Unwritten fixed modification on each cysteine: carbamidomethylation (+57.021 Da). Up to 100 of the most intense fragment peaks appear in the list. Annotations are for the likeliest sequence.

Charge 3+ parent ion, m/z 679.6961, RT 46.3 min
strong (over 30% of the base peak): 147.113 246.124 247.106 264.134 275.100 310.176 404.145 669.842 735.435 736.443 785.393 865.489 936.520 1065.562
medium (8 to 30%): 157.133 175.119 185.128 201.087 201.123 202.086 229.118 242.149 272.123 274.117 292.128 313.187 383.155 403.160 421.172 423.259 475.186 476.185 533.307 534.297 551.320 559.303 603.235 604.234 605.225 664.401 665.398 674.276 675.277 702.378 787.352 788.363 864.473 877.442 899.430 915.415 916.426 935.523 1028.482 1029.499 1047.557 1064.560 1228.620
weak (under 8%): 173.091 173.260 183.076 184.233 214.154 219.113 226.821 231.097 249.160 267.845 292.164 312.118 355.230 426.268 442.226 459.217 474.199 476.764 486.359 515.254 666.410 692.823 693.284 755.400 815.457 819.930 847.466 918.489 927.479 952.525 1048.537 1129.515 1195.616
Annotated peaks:
175.119,y1
702.378,y6
815.457,y7
952.525,y8
476.764,y8++
755.400,y12++
819.930,y13++
877.442,y14++
185.128,b2
157.133,a2
Assignment: ALVDEWKDKHLEGIVER
Certainty: fairly confident, 90%
Not ruled out: none close
Modified residues: none
Calculated monoisotopic mass: 2036.0691 Da
Mass error: -1.3 ppm
Explained intensity: 6%
Bonds covered: 8 of 16
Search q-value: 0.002
Protein: Probable endonuclease LCL3 (ASPBRDRAFT_124683, A0A1L9ULF2)
Location: 160-176
Probable second peptide in the scan: QYEAEAIQLYK/2 at m/z 678.35, with y1 147.113, b2 292.128, y2 310.176, b3 421.172, y3 423.259, y4 551.320, y5 664.401, y6 735.435, y8 935.523, y9 1064.560

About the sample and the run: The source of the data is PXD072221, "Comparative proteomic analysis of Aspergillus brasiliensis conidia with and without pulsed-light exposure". In terms of species, the sample is from Aspergillus brasiliensis CBS 101740. The peptides result from digestion with trypsin. The instrument was Q Exactive HF.